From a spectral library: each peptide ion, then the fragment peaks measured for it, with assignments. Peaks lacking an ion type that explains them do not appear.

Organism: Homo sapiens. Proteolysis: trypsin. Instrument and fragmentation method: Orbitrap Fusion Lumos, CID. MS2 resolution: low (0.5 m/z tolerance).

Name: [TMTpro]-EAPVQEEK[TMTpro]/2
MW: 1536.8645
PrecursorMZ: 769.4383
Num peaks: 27
406.2 58 a1
434.3 582 b1
435.2 43 b1 iso1
451.4 339 y1
452.2 52 y1 iso1
477.3 73 a2
505.3 568 b2
552.9 62 y7++
580.4 206 y2
691.5 59 y3-H2O
701.4 212 b4
709.5 211 y3
760.4 278 parent-H2O++
819.5 49 y4-H2O
820.4 71 y4-NH3
829.5 166 b5
830.5 67 b5 iso1
837.5 195 y4
936.5 47 y5
958.6 219 b6
959.5 54 b6 iso1
1033.6 999 y6
1034.6 293 y6 iso1
1087.6 394 b7
1088.6 75 b7 iso1
1104.6 589 y7
1105.7 236 y7 iso1
Match confidence: near certain, 99%